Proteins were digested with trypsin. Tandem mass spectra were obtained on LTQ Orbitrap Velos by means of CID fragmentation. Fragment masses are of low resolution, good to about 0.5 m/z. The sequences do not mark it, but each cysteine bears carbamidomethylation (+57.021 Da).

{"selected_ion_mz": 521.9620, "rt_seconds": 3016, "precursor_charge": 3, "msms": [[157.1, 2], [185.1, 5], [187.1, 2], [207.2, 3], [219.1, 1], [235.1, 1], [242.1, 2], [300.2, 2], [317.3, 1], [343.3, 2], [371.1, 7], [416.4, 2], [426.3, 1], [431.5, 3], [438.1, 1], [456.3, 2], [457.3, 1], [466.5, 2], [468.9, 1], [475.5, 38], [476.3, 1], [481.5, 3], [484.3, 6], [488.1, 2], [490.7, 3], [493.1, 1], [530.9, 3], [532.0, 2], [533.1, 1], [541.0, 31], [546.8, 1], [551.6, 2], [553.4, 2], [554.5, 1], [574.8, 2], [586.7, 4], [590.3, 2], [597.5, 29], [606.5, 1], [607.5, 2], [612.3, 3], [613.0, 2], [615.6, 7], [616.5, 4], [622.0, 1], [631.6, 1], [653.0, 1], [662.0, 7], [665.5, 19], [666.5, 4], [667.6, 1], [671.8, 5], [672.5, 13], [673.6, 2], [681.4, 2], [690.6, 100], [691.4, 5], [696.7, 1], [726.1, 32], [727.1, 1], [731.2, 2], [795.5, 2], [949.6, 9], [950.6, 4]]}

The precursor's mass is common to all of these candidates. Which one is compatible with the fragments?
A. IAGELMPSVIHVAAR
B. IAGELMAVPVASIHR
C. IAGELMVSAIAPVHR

The answer is A.

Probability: 99%
Labelled peaks:
185.1 → b2+
300.2 → y3-NH3+
343.3 → a4+
371.1 → b4+
475.5 → y9++
484.3 → b5+
541.0 → y10++
553.4 → y5+
597.5 → y11++
662.0 → y12++
681.4 → y13-H2O++
690.6 → y13++
726.1 → y14++
949.6 → y9+
950.6 → y9+ M+1